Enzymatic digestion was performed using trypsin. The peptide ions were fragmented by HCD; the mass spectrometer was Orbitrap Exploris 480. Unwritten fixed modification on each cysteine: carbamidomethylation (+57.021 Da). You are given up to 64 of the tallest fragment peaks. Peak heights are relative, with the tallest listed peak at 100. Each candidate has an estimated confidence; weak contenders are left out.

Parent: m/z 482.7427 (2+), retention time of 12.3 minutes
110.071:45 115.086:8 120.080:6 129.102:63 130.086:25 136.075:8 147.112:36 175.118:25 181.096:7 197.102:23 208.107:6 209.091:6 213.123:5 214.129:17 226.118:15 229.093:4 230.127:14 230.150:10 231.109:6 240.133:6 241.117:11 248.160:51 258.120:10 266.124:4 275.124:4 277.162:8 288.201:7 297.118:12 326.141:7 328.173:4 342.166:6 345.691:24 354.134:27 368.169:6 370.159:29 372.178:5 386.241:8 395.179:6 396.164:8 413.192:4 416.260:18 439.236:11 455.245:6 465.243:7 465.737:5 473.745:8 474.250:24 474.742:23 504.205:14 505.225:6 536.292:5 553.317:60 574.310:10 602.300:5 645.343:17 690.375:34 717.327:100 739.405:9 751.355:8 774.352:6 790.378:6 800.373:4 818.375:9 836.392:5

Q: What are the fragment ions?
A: {"y1": 147.11, "y2": 248.16, "y6": 751.36, "b2": 214.13, "b4": 439.24, "b5": 602.30, "b6": 717.33, "b7": 818.38, "y1-H2O": 129.10, "y1-NH3": 130.09, "y2-H2O": 230.15, "b2-NH3": 197.10, "a5": 574.31, "a7": 790.38, "internal PQYD": 504.21, "imm(Y)": 136.08}

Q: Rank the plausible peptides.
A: GRPQYDTK, 0.98

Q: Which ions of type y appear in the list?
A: y1, y2 and y6.

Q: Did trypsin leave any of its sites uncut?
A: It has none.